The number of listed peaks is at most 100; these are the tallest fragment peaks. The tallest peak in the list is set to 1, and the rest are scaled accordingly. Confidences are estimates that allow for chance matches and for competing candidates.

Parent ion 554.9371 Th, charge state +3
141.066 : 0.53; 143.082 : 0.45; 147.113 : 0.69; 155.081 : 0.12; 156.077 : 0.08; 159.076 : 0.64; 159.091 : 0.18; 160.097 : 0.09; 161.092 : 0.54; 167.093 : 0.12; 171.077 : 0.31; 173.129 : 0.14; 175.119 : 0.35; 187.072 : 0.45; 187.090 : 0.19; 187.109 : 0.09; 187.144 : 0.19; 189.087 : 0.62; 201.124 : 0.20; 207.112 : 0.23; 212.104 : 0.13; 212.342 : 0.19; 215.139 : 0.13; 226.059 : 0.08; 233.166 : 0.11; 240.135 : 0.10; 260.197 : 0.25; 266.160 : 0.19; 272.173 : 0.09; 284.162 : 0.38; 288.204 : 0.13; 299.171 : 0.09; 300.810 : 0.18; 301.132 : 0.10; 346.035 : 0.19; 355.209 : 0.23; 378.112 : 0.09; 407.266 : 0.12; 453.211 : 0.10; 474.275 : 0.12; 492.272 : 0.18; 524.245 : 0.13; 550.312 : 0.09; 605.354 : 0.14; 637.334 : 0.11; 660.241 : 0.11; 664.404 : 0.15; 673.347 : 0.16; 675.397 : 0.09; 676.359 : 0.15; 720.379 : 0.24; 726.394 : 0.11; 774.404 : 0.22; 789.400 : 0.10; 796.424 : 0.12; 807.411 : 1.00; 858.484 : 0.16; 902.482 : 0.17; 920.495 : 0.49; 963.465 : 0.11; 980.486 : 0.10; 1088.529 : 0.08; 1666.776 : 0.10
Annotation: y1 +K 147.113, y2 +L 260.197, y3 +F 407.266, y6 +GSL 664.404, y7 +H(+57.02) 858.484, y9^2 +LQ 550.312, y11^2 +MD 673.347, b2 +GE 187.072, a2 159.076
Top candidate: GEMMDLQH(+57.02)GSLFLK, 75%
Precursor neutral mass: 1661.789 Da

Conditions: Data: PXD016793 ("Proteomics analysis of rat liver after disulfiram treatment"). The biological source of the sample is Rattus norvegicus. Sample conditions: strain: Sprague-Dawley; material: liver; treatment: disulfiram; dose: 100 mg/kg body weight; medium: standard diet; time: 12 weeks. Cleavage enzyme: trypsin. The instrument in this experiment was Q Exactive; ions were fragmented by HCD.